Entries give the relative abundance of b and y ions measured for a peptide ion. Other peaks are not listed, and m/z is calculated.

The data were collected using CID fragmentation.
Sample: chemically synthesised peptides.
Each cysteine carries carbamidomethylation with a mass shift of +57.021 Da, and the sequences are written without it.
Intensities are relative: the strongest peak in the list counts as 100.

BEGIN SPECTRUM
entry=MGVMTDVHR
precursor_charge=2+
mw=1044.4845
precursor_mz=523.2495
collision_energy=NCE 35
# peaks
914.45 Th, 17 [y8];
871.38 Th, 20 [b8];
857.43 Th, 8 [y7];
758.36 Th, 100 [y6];
734.32 Th, 5 [b7];
635.25 Th, 7 [b6];
627.32 Th, 87 [y5];
457.73 Th, 54 [y8++];
436.19 Th, 38 [b8++];
429.22 Th, 39 [y7++];
419.18 Th, 8 [b4];
411.25 Th, 27 [y3];
379.68 Th, 15 [y6++];
314.16 Th, 5 [y5++];
312.18 Th, 18 [y2];
288.14 Th, 48 [b3];
263.64 Th, 1 [y4++];
189.07 Th, 17 [b2];
175.12 Th, 10 [y1]
END SPECTRUM

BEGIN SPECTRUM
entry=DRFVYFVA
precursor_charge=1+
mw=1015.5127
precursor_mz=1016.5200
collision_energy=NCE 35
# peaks
927.47 Th, 24 [b7];
901.49 Th, 100 [y7];
828.40 Th, 9 [b6];
681.34 Th, 3 [b5]
END SPECTRUM

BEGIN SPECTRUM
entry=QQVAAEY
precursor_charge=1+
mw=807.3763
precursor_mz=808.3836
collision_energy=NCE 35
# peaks
680.33 Th, 3 [y6];
627.31 Th, 100 [b6];
552.27 Th, 19 [y5];
498.27 Th, 29 [b5];
453.20 Th, 9 [y4];
427.23 Th, 14 [b4];
382.16 Th, 8 [y3];
356.19 Th, 11 [b3];
311.12 Th, 12 [y2];
257.12 Th, 4 [b2]
END SPECTRUM